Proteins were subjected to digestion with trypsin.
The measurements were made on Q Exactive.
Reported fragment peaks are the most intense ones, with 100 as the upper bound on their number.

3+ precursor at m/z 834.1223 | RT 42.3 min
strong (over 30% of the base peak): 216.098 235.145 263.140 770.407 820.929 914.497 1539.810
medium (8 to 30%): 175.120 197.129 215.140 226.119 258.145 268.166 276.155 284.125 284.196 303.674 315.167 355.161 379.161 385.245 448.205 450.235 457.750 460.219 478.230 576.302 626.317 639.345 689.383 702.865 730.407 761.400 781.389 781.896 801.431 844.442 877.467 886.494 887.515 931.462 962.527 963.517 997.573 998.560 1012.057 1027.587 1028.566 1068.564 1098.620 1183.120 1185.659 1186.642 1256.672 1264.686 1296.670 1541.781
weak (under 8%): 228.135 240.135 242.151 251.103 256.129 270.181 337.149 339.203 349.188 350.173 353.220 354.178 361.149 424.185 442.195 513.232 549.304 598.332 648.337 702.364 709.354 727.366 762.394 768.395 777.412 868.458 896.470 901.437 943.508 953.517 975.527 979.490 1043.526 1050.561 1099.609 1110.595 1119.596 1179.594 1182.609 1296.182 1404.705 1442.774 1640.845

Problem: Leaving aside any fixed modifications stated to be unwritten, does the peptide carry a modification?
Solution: No modifications to list.

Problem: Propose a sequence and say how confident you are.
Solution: VYSQVGLLTPGEASALPQIKGDEK
Est. probability: 0.99

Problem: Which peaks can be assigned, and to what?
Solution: 197.13: int(LT-H2O) | 215.14: int(LT) | 216.10: int(SQ) | 226.12: int(PQ) | 228.14: int(QV) | 235.15: a2+ | 242.15: int(QI) | 251.10: int(YS) | 256.13: int(TPG) | 258.15: y2-H2O+ | 263.14: b2+ | 270.18: int(VGL) | 276.16: y2+ | 284.13: int(PGE) | 284.20: int(GLL) | 315.17: int(SQV) | 339.20: int(LPQ) | 350.17: b3+ | 355.16: int(PGEA) | 361.15: int(YSQ-H2O) | 379.16: int(YSQ) | 385.25: int(GLLT) | 442.20: int(PGEAS) | 448.21: y4+ | 450.24: a4+ | 457.75: y8++ | 460.22: b4-H2O+ | 478.23: b4+ | 513.23: int(PGEASA) | 576.30: y5+ | 639.35: int(PQIKGD) | 689.38: y6+ | 761.40: y15-H2O++ | 770.41: y15++ | 820.93: y16++ | 868.46: y17-H2O++ | 877.47: y17++ | 896.47: y8-H2O+ | 914.50: y8+ | 953.52: y19-H2O++ | 962.53: y19++ | 1012.06: y20++ | 1027.59: y9+ | 1098.62: y10+ | 1110.60: y22-H2O++ | 1119.60: y22++ | 1185.66: y11+ | 1256.67: y12+ | 1442.77: y14+ | 1539.81: y15+ | 1640.85: y16+

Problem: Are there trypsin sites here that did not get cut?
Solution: The sequence shows 1: after K20.

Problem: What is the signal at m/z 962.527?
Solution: At m/z 962.527: y19++, corresponding to the last 19 residues (GLLTPGEASALPQIKGDEK), charge 2+.